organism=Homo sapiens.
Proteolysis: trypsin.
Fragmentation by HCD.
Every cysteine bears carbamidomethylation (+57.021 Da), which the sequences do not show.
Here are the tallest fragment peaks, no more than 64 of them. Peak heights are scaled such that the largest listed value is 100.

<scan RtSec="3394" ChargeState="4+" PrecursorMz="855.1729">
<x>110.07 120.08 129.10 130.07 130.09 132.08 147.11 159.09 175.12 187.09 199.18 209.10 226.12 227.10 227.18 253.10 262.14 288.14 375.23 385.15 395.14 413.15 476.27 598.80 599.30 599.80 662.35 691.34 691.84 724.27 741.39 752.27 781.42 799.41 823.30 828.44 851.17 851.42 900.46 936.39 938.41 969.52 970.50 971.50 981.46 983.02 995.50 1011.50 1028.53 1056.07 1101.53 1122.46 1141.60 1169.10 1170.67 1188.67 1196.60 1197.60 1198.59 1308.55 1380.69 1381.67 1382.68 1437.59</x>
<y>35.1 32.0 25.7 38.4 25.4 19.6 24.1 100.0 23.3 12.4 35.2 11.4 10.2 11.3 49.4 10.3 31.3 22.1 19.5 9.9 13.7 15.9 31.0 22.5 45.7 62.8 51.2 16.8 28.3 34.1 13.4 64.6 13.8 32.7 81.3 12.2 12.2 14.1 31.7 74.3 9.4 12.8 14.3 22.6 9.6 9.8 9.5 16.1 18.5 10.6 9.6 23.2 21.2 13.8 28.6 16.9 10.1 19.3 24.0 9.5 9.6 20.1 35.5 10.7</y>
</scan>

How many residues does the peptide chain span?
The peptide is 26 residues long.

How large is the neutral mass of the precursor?
The m/z less the proton mass (1.00728), all multiplied by 4, is 3416.662 Da.

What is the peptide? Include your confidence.
(pyro)-QDWSDHAIWWEQKRQWLLQTHWTLDK
Confidence: near certain

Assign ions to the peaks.
159.09 -> immonium W; 823.30 -> b7; 936.39 -> b8; 752.27 -> b6; 662.35 -> y5; 227.18 -> LL internal; 199.18 -> LL-CO internal; 110.07 -> immonium H; 724.27 -> a6; 799.41 -> y6; 900.46 -> y7; 262.14 -> y2; 476.27 -> y4; 129.10 -> y1-H2O; 130.09 -> y1-NH3; 147.11 -> y1; 1122.46 -> b9; 288.14 -> WT internal; 1141.60 -> y9; 375.23 -> y3; 1028.53 -> y8; 1011.50 -> y8-NH3; 413.15 -> b3; 395.14 -> b3-H2O; 209.10 -> HA internal; 1437.59 -> b11; 253.10 -> DH internal; 385.15 -> a3; 1308.55 -> b10